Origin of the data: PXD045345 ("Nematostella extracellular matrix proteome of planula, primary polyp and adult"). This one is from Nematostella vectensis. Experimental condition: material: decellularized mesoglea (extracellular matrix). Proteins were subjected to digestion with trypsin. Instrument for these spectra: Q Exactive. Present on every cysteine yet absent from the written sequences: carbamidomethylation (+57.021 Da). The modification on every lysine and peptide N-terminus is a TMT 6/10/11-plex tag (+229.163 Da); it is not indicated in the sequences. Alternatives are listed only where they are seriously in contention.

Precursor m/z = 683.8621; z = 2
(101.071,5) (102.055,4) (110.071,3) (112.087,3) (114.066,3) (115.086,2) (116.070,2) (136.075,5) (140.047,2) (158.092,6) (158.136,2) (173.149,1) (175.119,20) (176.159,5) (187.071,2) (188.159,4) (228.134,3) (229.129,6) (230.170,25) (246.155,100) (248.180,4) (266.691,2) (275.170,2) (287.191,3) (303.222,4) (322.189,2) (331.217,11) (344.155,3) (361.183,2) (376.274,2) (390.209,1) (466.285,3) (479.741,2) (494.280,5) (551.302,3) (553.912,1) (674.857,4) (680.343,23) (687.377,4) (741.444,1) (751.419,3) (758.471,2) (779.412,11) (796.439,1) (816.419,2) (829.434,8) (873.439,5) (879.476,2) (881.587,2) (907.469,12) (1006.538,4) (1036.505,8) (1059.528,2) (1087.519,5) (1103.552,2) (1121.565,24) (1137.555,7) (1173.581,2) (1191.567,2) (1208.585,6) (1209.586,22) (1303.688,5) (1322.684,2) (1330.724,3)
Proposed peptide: TYGEVQVDAR
Conf.: firm, 99%
Chemical formula: C56[13C]4H96N15[15N]O20
Share of listed intensity explained: 74%
Measured neutral mass: 1365.710 Da
Fragment ions: {"y2": 246.155, "whole tag": 230.170, "b8": 1121.565, "b4": 680.343, "y1": 175.119, "b6": 907.469, "b1": 331.217, "b5": 779.412, "y9": 1036.505, "y2-NH3": 229.129, "y1-NH3": 158.092, "y8": 873.439, "b2": 494.280, "imm(Y)": 136.075, "imm(Q)": 101.071, "y6": 687.377, "a1": 303.222, "b7": 1006.538, "parent-H2O(2+)": 674.857, "imm(E)": 102.055, "imm(R-NH3)": 112.087, "a2": 466.285, "y3-NH3": 344.155, "int(VQ)": 228.134, "b3": 551.302, "a5": 751.419, "a6": 879.476, "int(GE)": 187.071, "b8-H2O": 1103.552, "y3": 361.183, "y7": 816.419}